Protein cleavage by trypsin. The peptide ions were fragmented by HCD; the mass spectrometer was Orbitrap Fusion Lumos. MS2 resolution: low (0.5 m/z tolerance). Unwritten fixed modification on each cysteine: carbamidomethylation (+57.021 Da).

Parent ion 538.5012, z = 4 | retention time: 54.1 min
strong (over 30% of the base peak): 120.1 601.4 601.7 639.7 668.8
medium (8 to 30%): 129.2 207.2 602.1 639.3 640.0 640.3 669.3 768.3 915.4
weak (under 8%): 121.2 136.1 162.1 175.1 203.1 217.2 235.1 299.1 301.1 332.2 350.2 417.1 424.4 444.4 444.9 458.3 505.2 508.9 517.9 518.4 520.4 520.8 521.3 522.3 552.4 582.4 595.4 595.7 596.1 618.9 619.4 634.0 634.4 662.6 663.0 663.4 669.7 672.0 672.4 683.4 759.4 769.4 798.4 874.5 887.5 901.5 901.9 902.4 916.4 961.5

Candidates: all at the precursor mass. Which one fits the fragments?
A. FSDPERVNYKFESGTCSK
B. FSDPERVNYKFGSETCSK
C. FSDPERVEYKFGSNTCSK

FSDPERVNYKFESGTCSK, choice A. b and y ions with a match: 15 for A, 12 for B and 8 for C.

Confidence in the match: 0.99
Identified fragments: y5 (552.4), y6 (639.3), y7 (768.3), y8 (915.4), y9²⁺ (522.3), y15²⁺ (901.5), y15³⁺ (601.4), y16³⁺ (639.7), y17³⁺ (668.8), b2 (235.1), b3 (350.2), b10²⁺ (618.9), y1-H2O (129.2), a2 (207.2), Imm-F (120.1), Imm-Y (136.1), y7 M+1 (769.4), y8 M+1 (916.4)